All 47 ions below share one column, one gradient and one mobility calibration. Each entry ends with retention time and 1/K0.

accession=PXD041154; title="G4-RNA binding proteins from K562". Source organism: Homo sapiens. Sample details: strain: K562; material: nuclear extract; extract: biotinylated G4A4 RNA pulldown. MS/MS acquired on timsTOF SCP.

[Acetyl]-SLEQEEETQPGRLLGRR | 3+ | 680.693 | 24.1 min | 0.918
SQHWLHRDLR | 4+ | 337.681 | 12.0 min | 0.660
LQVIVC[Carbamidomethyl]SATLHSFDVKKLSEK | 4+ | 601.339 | 27.1 min | 0.854
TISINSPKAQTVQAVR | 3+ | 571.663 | 16.9 min | 0.816
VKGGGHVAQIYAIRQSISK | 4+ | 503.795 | 17.9 min | 0.816
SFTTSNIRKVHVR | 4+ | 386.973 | 13.3 min | 0.695
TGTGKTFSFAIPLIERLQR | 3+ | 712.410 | 36.0 min | 0.985
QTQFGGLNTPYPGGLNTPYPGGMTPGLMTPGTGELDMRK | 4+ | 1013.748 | 36.3 min | 1.159
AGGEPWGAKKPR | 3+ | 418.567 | 9.7 min | 0.700
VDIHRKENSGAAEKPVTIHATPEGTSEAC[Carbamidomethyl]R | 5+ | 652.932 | 11.9 min | 0.925
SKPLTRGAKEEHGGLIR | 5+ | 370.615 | 8.1 min | 0.721
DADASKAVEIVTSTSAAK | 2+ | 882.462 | 23.5 min | 1.103
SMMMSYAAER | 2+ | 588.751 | 20.8 min | 0.879
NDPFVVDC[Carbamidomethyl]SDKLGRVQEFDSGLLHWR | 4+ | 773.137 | 34.8 min | 1.010
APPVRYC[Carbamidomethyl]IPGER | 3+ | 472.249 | 18.6 min | 0.715
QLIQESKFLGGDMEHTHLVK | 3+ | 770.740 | 23.8 min | 1.006
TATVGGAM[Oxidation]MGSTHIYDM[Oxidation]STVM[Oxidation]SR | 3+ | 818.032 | 18.6 min | 1.022
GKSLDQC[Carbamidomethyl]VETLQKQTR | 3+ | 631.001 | 17.7 min | 0.888
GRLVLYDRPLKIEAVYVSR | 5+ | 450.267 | 26.5 min | 0.784
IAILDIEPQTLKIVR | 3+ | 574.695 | 34.5 min | 0.865
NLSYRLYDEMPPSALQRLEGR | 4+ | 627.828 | 31.0 min | 0.885
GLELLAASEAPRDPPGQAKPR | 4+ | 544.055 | 21.4 min | 0.878
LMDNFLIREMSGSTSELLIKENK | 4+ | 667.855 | 37.6 min | 0.919
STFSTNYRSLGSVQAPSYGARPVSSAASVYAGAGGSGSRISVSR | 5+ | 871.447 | 25.4 min | 1.115
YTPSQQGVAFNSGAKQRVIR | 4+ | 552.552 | 16.1 min | 0.857
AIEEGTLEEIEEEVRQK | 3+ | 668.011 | 32.9 min | 0.899
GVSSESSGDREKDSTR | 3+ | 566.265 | 5.2 min | 0.798
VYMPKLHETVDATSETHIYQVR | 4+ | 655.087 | 22.4 min | 0.955
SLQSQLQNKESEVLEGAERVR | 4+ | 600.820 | 29.9 min | 0.840
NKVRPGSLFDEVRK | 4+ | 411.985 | 16.6 min | 0.743
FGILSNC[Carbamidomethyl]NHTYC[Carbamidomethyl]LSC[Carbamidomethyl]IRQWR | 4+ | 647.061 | 30.0 min | 0.904
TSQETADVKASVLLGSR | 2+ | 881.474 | 21.2 min | 1.096
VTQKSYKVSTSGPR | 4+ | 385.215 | 8.7 min | 0.733
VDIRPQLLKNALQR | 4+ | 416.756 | 25.9 min | 0.780
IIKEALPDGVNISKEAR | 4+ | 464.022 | 19.8 min | 0.821
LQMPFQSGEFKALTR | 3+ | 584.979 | 31.8 min | 0.847
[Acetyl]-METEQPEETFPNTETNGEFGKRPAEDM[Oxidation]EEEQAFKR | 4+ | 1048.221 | 24.9 min | 0.925
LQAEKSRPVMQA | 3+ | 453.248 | 12.0 min | 0.705
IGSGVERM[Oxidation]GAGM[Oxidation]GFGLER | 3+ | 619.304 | 18.9 min | 0.823
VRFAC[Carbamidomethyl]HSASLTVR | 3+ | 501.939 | 15.2 min | 0.849
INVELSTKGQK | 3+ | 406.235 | 14.0 min | 0.726
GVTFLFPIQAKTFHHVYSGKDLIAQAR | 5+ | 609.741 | 30.7 min | 0.902
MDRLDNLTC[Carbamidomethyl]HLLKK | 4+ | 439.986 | 22.5 min | 0.724
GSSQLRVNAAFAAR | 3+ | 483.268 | 18.6 min | 0.839
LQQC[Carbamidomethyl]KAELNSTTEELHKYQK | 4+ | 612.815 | 16.7 min | 0.870
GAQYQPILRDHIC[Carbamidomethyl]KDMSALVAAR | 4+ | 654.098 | 28.6 min | 0.964
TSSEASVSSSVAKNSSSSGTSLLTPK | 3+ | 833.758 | 19.2 min | 1.097